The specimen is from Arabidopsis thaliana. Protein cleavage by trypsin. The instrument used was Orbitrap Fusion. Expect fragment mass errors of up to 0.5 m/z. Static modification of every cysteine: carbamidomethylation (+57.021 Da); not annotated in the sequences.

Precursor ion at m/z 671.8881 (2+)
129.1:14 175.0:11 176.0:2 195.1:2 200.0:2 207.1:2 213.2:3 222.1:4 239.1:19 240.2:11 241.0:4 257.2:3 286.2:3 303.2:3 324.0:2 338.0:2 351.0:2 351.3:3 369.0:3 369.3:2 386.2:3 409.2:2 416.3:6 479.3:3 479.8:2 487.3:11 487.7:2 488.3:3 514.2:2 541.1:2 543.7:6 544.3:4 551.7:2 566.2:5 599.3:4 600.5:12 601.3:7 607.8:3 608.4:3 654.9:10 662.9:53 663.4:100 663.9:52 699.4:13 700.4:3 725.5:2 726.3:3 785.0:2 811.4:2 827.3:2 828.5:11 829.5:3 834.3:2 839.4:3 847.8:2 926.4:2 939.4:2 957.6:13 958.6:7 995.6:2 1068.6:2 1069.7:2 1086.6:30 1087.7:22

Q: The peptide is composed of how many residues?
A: 11 residues in total.

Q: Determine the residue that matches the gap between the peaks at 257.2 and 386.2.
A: The spacing of 129.0 matches glutamate (E), whose residue mass is 129.0.

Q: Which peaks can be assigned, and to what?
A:
ion	m/z
y1	175.0
y2	303.2
y3	416.3
y4	487.3
y5	600.5
y6	699.4
y7	828.5
y8	957.6
y8++	479.3
y9	1086.6
y10++	607.8
b2	257.2
b3	386.2
y2-NH3	286.2
y9-H2O	1068.6
b2-H2O	239.1
b3-NH3	369.3
b6-NH3	726.3
b7-NH3	839.4
precursor-H2O++	663.4
y6 iso1	700.4
y7 iso1	829.5
y8 iso1	958.6
y9 iso1	1087.7

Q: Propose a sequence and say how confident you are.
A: QKEEEVLALKR
Certainty: 0.99
Not ruled out: nothing close

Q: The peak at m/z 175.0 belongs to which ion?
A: That peak, m/z 175.0, is y1: the last residue (R), charge 1+.

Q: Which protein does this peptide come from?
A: Nucleic acid-binding protein (MGN6.19, F4JXC2), residues 296 to 306 (shared; other genes: 4).

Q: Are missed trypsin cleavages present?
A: Yes; the enzyme missed 2, after K2 and K10.

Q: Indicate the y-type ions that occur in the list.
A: y1, y2, y3, y4, y5, y6, y7, y8, y9 and y10.